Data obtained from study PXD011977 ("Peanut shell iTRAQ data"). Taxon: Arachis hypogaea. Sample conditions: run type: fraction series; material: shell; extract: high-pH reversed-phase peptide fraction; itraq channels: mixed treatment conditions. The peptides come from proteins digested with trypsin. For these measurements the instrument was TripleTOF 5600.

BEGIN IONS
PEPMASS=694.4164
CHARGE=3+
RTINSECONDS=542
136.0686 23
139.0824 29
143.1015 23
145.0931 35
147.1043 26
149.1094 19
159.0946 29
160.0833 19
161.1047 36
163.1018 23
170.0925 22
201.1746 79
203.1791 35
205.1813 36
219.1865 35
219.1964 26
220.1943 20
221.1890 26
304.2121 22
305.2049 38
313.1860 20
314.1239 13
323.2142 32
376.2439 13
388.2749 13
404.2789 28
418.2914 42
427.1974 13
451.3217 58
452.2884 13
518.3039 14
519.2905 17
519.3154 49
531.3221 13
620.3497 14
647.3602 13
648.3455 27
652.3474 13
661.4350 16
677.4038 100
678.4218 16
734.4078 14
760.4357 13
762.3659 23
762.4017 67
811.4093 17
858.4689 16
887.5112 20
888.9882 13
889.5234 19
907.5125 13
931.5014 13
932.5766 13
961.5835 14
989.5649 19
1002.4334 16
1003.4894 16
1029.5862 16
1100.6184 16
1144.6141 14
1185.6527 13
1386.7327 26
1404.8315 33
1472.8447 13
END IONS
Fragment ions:
ion	m/z
b1+	404.2789
y1+	451.3217
b2+	519.3154
a3+	620.3497
b3+	648.3455
y3+	677.4038
b4+	762.4017
b7+	1404.8315
Proposed sequence: [iTRAQ8plex]-VDENPIK[iTRAQ8plex]PEK[iTRAQ8plex] - strong
Elemental formula: C72[13C]21H157N22[15N]3O27
Calculated monoisotopic mass: 2080.2296 Da
Explained intensity: 24%
Cleavages seen: 6 of 9
Stretches of unproven order: P5-K7, P8-E9